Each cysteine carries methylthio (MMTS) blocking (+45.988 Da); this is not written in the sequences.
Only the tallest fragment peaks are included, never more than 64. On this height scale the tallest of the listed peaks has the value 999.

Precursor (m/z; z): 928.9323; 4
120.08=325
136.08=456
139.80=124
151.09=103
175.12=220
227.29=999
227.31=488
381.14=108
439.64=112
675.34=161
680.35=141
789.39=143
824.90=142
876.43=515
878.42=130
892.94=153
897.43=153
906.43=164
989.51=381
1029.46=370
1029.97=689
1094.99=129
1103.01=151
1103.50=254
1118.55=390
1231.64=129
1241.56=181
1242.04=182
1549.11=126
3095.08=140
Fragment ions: 175.12 y1+ | 675.34 y6+ | 789.39 y7+ | 876.43 y8+ | 989.51 y9+ | 1118.55 y10+ | 1231.64 y11+ | 680.35 b12++ | 824.90 b15++ | 906.43 b16++ | 1029.46 b18++ | 1103.01 b19++ | 1241.56 b21++ | 1242.04 y21-H2O++ | 897.43 b16-H2O++ | 120.08 immonium F | 136.08 immonium Y | 1029.97 b18++ iso1 | 1103.50 b19++ iso1
Candidate: LNHGTWHVGPLFSDSYMDFYNLELSNTNAVDR (prob. 90%)
Modifications: none
Molecular formula: C166H238N44O52S
Matched intensity: 66%
Bond coverage: 12 of 31
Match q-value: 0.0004
Observed mass: 3711.700 Da

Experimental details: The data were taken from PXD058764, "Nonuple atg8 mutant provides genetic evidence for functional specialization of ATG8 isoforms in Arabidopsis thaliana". The sample was sourced from Arabidopsis thaliana. The sample: strain: Col-0; material: seedlings, 7-day-old; extract: streptavidin pull-down of biotinylated proteins, on-bead trypsin digest. Proteins were digested with trypsin. Peptides were fragmented with HCD and the spectra were recorded on Orbitrap Exploris 480.